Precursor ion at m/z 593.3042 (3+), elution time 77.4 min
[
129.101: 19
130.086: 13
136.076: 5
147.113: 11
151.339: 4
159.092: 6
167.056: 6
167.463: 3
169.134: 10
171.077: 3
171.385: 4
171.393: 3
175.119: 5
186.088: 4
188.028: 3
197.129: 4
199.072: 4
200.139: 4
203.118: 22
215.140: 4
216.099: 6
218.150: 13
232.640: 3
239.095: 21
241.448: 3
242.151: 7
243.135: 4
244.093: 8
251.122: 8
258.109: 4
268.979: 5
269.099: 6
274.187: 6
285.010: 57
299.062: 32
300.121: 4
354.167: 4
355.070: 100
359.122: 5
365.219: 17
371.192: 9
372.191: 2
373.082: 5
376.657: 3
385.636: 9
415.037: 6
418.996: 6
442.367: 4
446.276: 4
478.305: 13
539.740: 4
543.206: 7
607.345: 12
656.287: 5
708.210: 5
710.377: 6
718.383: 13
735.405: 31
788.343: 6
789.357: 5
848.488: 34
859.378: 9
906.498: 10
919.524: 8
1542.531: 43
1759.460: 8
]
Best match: NEDTTLNAALQELFAK
Confidence: very high
Mods: none
Theoretical neutral mass: 1776.8894 Da
Mass error: +0.8 ppm
Share of listed intensity explained: 34%
Backbone bonds with an ion: 11 of 15
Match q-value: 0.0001
Order not fixed by the main ion series: N1-E2, T4-N7
Annotation:
147.113	y1
218.150	y2
365.219	y3
478.305	y4
607.345	y5
735.405	y6
848.488	y7
919.524	y8
244.093	b2
359.122	b3
788.343	b7
859.378	b8
129.101	y1-H2O
130.086	y1-NH3
200.139	y2-H2O
718.383	y6-NH3
543.206	b5-H2O
656.287	b6-H2O
216.099	a2
371.192	internal LQE

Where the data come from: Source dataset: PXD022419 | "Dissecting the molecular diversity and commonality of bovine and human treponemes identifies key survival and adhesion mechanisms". Recorded for this sample: organism: Treponema phagedenis; material: cell pellet. Proteins were subjected to digestion with trypsin. The peptides were measured on Q Exactive.